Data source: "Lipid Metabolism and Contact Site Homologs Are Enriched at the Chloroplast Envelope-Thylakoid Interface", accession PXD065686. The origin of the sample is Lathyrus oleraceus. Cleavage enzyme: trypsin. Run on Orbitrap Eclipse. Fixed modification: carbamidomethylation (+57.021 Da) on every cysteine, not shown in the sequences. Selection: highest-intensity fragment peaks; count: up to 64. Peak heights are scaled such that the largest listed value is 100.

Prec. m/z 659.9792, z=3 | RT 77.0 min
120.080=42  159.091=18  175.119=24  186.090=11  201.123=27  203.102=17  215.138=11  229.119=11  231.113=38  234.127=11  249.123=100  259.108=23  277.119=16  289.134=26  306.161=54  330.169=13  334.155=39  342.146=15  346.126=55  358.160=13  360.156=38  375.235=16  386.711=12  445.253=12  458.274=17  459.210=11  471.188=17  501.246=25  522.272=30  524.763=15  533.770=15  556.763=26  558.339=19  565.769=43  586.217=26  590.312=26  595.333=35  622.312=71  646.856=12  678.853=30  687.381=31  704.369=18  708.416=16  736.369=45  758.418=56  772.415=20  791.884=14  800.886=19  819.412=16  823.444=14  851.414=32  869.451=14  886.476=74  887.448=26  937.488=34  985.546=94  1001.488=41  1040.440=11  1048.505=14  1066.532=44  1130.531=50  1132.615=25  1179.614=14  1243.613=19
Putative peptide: EFTEDLLENDIHM(ox)TVR
P(correct): 99%
PTMs: oxidation on M13 | Calculated monoisotopic mass: 1976.9150 Da | Precursor error: +0.4 ppm | Explained intensity: 64% | Bonds covered: 13 of 15 | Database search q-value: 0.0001 | Order taken from the database: E1-F2, T14-V15
Fragment assignments: 249.123: a2 | 622.312: y10²⁺ | 346.126: internal TED | 1130.531: y9 | 736.369: y12²⁺ | 1066.532: y9-CH4SO | 565.769: y9²⁺ | 120.080: imm F | 1001.488: y8 | 360.156: b3-H2O | 595.333: y5-CH4SO | 937.488: y8-CH4SO | 851.414: y14²⁺ | 522.272: y4 | 678.853: y11²⁺ | 201.123: internal TV | 887.448: y7 | 556.763: y9-H2O²⁺ | 590.312: y10-CH4SO²⁺ | 501.246: y8²⁺ | 175.119: y1 | 259.108: b2-H2O | 772.415: y6 | 1243.613: y10 | 800.886: y13²⁺ | 704.369: y12-CH4SO²⁺ | 458.274: y4-CH4SO | 375.235: y3 | 708.416: y6-CH4SO | 819.412: y14-CH4SO²⁺ | 277.119: b2 | 533.770: y9-CH4SO²⁺ | 791.884: y13-H2O²⁺ | 1179.614: y10-CH4SO | 823.444: y7-CH4SO | 330.169: y5²⁺ | 358.160: internal EDL | 646.856: y11-CH4SO²⁺ | 386.711: y6²⁺ | 459.210: internal TEDL | 229.119: internal DL
Looks chimeric with: WFVQAELVNGR [z=2] - 334.155: b2 | 445.253: y4 | 558.339: y5 | 687.381: y6 | 758.418: y7 | 886.476: y8 | 985.546: y9 | 1132.615: y10